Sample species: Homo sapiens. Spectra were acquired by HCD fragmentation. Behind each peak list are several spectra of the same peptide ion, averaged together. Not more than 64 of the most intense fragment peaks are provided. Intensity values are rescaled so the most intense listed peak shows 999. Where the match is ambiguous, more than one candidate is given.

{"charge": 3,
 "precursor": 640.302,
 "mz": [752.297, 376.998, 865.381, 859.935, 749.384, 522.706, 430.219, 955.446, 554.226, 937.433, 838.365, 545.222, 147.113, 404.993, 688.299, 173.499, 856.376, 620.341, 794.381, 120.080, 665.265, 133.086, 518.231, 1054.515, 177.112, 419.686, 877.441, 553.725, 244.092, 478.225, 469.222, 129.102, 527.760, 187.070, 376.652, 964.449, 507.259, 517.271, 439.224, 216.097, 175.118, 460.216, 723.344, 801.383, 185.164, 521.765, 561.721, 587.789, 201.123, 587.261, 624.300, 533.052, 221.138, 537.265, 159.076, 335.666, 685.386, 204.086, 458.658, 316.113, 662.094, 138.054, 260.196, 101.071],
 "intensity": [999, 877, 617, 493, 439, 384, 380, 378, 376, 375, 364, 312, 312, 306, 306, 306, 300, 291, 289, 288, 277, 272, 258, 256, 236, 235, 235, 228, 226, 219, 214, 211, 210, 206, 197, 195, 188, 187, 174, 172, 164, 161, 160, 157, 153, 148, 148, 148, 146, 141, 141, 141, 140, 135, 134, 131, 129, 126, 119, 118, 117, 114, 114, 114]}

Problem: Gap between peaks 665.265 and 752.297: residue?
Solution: For a gap of 87.032, the match is serine (S), with residue mass 87.032.

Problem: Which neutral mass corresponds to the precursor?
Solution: The value is 1917.884 Da, the product of (m/z − 1.00728) and 3.

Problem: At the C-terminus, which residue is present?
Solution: R, arginine.

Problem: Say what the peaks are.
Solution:
mz,ion
175.118,y1+ +R
518.231,y4+ +DNN
665.265,y5+ +M[Oxidation]
752.297,y6+ +S
376.652,y6++
865.381,y7+ +L
964.449,y8+ +V
216.097,b2+ +QS
856.376,b8+
955.446,b9+ +V
478.225,b9++
1054.515,b10+ +V
527.760,b10++
688.299,y6-CH4SO+
801.383,y7-CH4SO+
838.365,b8-H2O+
419.686,b8-H2O++
937.433,b9-H2O+
469.222,b9-H2O++
101.071,a1+

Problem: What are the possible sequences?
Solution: QSHISDTSVVLSM[Oxidation]DNNR, 0.99

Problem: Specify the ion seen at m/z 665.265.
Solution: m/z: 665.265 | Ion: y5+ | Description: the last 5 residues (MDNNR), charge 1+